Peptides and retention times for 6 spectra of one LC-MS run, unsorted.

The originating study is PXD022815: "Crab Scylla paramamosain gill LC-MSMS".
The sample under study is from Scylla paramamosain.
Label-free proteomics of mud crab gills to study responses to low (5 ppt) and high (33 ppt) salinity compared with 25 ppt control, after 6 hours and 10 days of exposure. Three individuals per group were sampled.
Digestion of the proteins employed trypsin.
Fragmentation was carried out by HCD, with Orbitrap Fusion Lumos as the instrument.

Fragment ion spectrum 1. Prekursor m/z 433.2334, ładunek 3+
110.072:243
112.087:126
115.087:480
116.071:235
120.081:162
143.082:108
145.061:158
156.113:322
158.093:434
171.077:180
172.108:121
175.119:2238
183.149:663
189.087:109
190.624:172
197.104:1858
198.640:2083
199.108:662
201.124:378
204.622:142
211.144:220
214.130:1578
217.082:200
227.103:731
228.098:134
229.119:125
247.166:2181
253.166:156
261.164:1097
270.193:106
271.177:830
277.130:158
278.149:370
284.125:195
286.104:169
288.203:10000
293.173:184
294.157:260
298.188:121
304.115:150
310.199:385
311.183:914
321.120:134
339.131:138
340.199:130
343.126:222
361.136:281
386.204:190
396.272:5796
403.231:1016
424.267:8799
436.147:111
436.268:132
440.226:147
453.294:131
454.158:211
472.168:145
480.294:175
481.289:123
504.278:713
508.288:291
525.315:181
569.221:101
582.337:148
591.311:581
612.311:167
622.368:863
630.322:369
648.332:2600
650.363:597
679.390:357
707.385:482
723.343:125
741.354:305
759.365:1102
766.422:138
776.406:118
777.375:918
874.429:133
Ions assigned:
y1	175.12
y2	288.20
y3	403.23
y4	504.28
y5	591.31
y6	648.33
y7	777.38
y8	874.43
b2	214.13
b3	311.18
b4	424.27
b5^2	261.16
b6	650.36
b7	707.39
y1-NH3	158.09
y2-H2O	270.19
y2-NH3	271.18
y3-NH3	386.20
y6-H2O	630.32
y7-H2O	759.37
b2-NH3	197.10
b3-H2O	293.17
b3-NH3	294.16
b8-H2O	776.41
a4	396.27
a6	622.37
a7	679.39
GS internal	145.06
ST-H2O internal	171.08
PL-CO internal	183.15
ST internal	189.09
PE-CO internal	199.11
DI-CO internal	201.12
PL internal	211.14
TD internal	217.08
PE internal	227.10
DI internal	229.12
PEG internal	284.13
STD-H2O internal	286.10
STD internal	304.12
GSTD internal	361.14
Imm-R-NH3	112.09
Top hit: GRPLPEGSTDIR
Reliability: 99%
Retention time: 14.6 min

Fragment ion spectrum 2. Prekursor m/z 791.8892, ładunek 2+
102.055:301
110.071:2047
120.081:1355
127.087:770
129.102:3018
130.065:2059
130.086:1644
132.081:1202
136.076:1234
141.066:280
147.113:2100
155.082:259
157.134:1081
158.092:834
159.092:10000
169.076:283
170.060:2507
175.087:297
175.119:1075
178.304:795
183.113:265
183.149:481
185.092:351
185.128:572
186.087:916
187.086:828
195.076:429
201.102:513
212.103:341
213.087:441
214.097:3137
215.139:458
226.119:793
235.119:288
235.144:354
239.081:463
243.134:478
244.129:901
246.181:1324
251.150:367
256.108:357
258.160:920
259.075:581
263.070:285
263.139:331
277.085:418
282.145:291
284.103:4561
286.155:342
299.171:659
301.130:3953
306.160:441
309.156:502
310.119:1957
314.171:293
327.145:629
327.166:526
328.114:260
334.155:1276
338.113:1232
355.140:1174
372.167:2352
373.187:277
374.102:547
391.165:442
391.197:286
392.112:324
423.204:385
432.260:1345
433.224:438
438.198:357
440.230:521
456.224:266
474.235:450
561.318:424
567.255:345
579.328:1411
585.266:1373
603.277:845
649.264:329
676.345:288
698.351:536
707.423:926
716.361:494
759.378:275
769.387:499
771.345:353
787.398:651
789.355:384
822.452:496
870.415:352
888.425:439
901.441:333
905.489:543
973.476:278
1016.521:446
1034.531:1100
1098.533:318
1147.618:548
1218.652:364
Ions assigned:
y1	147.11
y2	246.18
y3	432.26
y4	579.33
y5	707.42
y6	822.45
y8	1098.53
b2	301.13
b3	372.17
y1-H2O	129.10
y1-NH3	130.09
y4-H2O	561.32
y7-CH4SO	905.49
y8-CH4SO	1034.53
y9-CH4SO	1147.62
y10-CH4SO	1218.65
b2-NH3	284.10
b3-NH3	355.14
b9-H2O^2	567.26
NAI internal	299.17
AIE internal	314.17
EM(ox)D-H2O internal	374.10
M(ox)DK internal	391.17
DKF internal	391.20
EM(ox)D internal	392.11
FWV internal	433.22
Imm-E	102.06
Imm-F	120.08
Imm-W	159.09
Top hit: WNAIEM(ox)DKFWVK
Reliability: 99%
Retention time: 37.2 min

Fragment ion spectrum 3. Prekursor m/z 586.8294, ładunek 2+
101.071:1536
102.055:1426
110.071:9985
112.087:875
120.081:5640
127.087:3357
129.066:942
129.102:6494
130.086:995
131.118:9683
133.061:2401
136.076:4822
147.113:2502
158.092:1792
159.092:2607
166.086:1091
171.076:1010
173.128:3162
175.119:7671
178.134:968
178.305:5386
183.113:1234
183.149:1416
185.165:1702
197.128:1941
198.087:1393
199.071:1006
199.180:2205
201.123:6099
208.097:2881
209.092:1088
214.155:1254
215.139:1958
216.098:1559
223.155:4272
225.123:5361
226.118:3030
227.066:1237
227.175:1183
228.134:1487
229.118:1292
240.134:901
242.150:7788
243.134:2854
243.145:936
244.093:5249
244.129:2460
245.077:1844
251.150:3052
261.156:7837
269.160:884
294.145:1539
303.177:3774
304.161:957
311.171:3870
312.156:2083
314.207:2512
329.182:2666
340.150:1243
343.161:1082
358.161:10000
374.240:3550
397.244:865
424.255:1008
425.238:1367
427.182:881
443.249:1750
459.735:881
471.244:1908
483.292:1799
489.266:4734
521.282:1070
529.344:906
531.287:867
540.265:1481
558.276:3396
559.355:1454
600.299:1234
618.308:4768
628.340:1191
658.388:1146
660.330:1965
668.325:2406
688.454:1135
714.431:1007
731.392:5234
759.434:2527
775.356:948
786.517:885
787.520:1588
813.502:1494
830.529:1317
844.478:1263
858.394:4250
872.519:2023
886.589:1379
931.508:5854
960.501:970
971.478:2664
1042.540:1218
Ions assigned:
y1	147.11
y2	261.16
y3	374.24
y4	489.27
y5	618.31
y6	731.39
y7	844.48
y8	931.51
b2	242.15
b3	329.18
y1-H2O	129.10
y1-NH3	130.09
y2-H2O	243.15
y2-NH3	244.13
y5-H2O	600.30
y9-NH3	1042.54
y9-H2O^2	521.28
b2-NH3	225.12
b3-H2O	311.17
b3-NH3	312.16
b4-H2O	424.26
b4-NH3	425.24
a2	214.16
SII internal	314.21
IED-H2O internal	340.15
DIN internal	343.16
IED internal	358.16
SIIE internal	443.25
IIED internal	471.24
Imm-Q	101.07
Imm-E	102.06
Top hit: LQSIIEDINK
Reliability: 99%
Retention time: 32.3 min

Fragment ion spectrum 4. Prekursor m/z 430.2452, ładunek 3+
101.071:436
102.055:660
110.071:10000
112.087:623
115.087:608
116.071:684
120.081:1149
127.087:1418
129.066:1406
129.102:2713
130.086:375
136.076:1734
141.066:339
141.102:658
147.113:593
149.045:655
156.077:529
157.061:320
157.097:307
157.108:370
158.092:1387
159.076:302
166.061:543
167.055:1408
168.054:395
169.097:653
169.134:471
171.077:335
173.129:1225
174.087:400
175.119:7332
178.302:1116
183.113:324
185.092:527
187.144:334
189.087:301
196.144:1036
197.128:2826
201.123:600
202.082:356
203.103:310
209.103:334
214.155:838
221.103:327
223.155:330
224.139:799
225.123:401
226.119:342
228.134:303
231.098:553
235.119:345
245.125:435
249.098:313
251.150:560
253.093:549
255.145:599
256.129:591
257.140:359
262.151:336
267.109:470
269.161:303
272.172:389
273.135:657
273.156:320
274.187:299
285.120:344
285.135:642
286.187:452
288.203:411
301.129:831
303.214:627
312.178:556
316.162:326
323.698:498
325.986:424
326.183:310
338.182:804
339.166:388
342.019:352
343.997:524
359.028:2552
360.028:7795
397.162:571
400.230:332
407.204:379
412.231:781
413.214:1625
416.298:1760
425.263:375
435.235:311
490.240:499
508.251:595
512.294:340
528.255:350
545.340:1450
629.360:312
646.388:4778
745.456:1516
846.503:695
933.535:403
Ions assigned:
y1	175.12
y2	303.21
y3	416.30
y4	545.34
y5	646.39
y5^2	323.70
y6	745.46
y7	846.50
y8	933.54
y1-H2O	157.11
y1-NH3	158.09
y2-NH3	286.19
y5-NH3	629.36
b2-H2O	224.14
b2-NH3	225.12
b3-H2O	338.18
b3-NH3	339.17
a1	101.07
a2	214.16
Imm-E	102.06
Imm-R-NH3	112.09
Top hit: QINSTVTELKR
Reliability: 99%
Retention time: 14.9 min

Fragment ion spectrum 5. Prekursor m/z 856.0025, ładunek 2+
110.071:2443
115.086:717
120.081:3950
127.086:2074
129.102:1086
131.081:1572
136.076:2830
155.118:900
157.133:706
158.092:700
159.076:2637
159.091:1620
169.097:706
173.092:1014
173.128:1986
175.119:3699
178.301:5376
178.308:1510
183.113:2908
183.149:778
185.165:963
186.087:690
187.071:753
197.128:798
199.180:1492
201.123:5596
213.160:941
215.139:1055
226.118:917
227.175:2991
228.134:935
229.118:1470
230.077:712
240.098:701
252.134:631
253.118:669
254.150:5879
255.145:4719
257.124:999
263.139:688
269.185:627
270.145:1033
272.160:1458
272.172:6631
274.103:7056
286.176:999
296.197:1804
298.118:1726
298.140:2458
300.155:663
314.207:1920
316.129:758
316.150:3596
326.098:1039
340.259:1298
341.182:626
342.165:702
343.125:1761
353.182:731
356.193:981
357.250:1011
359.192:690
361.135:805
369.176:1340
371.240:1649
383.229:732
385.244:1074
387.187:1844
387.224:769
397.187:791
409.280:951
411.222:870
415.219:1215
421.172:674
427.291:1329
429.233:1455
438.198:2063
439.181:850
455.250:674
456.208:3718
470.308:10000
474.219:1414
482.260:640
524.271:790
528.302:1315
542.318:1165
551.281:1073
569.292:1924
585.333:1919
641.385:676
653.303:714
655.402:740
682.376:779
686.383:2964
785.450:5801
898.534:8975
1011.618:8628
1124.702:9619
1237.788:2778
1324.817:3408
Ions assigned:
y1	175.12
y2	272.17
y3	371.24
y4	470.31
y5	585.33
y6	686.38
y7	785.45
y8	898.53
y9	1011.62
y10	1124.70
y11	1237.79
y12	1324.82
b2	159.08
b3	274.10
b4	387.19
b5	474.22
y1-NH3	158.09
y2-NH3	255.15
b4-H2O	369.18
b5-H2O	456.21
b6-H2O	569.29
b7-H2O	682.38
a2	131.08
a4	359.19
LS-CO internal	173.13
LS-H2O internal	183.11
IV-CO internal	185.17
AD internal	187.07
VP internal	197.13
IL-CO internal	199.18
LS internal	201.12
IV internal	213.16
IL internal	227.18
DL internal	229.12
VVP internal	296.20
DLS-H2O internal	298.14
ADL internal	300.16
LSI internal	314.21
DLS internal	316.15
ILL internal	340.26
DVVP internal	411.22
VTDV internal	415.22
LSIL internal	427.29
DLSI internal	429.23
Top hit: SADLSILLIVTDVVPR
Reliability: 99%
Retention time: 63.5 min

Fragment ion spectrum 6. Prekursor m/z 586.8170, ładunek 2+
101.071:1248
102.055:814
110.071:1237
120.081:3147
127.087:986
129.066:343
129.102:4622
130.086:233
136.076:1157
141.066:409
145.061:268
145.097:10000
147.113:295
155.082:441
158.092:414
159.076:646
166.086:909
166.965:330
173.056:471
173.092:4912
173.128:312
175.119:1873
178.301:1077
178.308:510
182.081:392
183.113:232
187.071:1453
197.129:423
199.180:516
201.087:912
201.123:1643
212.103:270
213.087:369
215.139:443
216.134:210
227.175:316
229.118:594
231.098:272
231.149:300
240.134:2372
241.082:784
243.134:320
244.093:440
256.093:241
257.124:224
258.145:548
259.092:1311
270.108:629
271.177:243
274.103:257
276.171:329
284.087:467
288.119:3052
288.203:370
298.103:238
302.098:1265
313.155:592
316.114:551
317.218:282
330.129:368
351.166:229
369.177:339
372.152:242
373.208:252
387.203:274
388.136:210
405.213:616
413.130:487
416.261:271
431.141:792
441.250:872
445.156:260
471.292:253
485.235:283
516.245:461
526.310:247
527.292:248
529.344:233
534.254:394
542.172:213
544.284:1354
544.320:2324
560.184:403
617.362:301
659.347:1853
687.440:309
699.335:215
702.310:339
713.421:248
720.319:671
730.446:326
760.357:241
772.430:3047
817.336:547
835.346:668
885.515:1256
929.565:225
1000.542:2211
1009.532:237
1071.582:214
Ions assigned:
y1	175.12
y2	288.20
y3	416.26
y4	544.32
y5	659.35
y6	772.43
y7	885.52
y8	1000.54
y9	1071.58
b2	173.09
b3	288.12
y1-NH3	158.09
y2-NH3	271.18
y4-H2O	526.31
y4-NH3	527.29
b2-H2O	155.08
b3-H2O	270.11
a2	145.10
DQQ internal	372.15
LDQQ internal	485.24
Imm-Q	101.07
Top hit: TADILDQQIR
Reliability: 99%
Retention time: 28.5 min